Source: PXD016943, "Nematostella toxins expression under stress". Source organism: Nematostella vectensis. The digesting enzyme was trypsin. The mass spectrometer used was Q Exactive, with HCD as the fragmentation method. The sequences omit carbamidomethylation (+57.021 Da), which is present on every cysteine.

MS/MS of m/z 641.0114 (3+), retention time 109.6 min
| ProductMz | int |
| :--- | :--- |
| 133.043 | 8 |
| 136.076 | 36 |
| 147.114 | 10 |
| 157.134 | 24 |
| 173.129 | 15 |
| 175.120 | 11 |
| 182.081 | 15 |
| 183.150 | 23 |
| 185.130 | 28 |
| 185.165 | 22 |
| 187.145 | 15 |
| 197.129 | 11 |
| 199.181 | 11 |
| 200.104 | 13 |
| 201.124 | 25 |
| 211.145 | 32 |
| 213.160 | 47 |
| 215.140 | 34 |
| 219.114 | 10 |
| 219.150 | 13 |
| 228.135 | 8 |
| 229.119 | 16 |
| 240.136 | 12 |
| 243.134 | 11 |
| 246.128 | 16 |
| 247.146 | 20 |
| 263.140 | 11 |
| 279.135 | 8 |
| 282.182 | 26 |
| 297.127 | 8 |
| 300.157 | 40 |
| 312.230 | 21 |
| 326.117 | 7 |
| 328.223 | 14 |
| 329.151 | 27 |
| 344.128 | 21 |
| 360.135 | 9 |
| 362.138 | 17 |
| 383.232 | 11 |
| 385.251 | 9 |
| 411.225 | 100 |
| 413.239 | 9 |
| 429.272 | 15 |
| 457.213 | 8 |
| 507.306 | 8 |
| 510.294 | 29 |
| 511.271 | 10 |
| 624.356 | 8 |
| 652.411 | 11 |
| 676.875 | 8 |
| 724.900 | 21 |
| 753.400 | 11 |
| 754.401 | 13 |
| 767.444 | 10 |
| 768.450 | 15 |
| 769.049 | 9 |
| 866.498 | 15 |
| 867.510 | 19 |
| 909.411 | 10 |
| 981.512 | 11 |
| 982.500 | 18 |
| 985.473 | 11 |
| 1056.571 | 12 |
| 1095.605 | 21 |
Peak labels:
- y1 +K, 147.114
- y4 +GFR, 507.306
- y12^2, 724.900
- b2 +AQ, 200.104
- b3 +C, 360.135
- Imm-C(cam), 133.043
Best hit: AQCLPLEENFLVGFRK
Assignment confidence: uncertain, 50%
Not ruled out: other (uncertain, 50%)
Neutral mass: 1920.012 Da